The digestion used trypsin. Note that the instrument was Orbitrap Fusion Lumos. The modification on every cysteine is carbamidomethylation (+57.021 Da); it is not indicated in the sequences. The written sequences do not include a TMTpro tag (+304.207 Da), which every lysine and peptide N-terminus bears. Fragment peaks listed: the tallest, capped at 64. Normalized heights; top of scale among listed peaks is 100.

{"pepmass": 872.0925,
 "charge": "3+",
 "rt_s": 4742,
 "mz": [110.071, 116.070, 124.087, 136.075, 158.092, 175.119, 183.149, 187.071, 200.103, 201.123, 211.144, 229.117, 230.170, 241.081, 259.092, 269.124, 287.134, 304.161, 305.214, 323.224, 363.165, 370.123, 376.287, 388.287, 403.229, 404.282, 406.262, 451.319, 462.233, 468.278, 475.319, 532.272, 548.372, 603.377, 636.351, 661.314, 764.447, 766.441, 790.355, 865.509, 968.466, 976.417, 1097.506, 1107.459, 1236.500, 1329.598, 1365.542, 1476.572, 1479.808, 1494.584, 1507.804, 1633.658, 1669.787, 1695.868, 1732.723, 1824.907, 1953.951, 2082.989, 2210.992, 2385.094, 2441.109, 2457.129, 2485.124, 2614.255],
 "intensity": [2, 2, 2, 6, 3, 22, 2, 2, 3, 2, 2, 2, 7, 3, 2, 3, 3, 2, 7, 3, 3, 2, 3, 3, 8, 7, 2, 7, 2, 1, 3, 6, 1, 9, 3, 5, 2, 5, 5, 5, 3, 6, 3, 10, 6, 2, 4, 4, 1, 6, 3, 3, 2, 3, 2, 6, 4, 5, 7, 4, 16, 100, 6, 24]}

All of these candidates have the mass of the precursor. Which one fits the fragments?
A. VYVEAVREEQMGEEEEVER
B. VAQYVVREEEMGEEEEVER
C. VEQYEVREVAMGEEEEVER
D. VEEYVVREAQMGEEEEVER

Which one? B, VAQYVVREEEMGEEEEVER.

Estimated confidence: confident, 99%
Identified fragments: immonium Y (136.075), y1-NH3 (158.092), y1 (175.119), int. GE (187.071), int. AQ (200.103), int. EV-CO (201.123), int. EV (229.117), int. EE-H2O (241.081), int. EE (259.092), y2-NH3 (287.134), y2 (304.161), whole tag (305.214), int. AQY (363.165), a1 (376.287), y3 (403.229), b1 (404.282), int. AQYV (462.233), b2 (475.319), y4 (532.272), b3 (603.377), y5 (661.314), b4 (766.441), y6 (790.355), b5 (865.509), b14-H2O^2+ (968.466), y8 (976.417), b16-H2O^2+ (1097.506), y9 (1107.459), y10 (1236.500), y11 (1365.542), y12-H2O (1476.572), a10 (1479.808), y12 (1494.584), b10 (1507.804), y13-NH3 (1633.658), b12 (1695.868), y14-NH3 (1732.723), b13 (1824.907), b14 (1953.951), b15 (2082.989), y18 (2210.992), precursor (2614.255)